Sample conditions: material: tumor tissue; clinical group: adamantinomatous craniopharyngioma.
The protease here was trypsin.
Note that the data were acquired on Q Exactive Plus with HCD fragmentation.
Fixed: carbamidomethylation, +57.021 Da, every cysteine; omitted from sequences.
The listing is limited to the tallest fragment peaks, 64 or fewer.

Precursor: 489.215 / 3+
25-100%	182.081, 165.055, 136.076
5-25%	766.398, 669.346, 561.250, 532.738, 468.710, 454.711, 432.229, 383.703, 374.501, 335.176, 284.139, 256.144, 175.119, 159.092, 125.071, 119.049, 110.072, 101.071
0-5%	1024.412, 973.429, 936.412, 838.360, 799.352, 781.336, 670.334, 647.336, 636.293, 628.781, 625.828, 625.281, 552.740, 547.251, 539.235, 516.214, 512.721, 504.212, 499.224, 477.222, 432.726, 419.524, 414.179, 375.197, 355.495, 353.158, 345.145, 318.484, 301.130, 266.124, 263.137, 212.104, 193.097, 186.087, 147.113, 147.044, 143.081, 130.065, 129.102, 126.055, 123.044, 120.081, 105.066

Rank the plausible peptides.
{"PWSQHYHQGYY": "99%"}

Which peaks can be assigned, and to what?
imm Y 136.08, y1 182.08, imm H 110.07, a2 256.14, b9++ 561.25, b2 284.14, imm Q 101.07, imm W 159.09, b7++ 468.71, b8++ 532.74, int HY 301.13, int QG 186.09, b6 799.35, int QH 266.12, b7 936.41, b9-NH3++ 552.74, b5 636.29, b3-H2O 353.16, b6-H2O 781.34, y2 345.15, int WSQH 539.24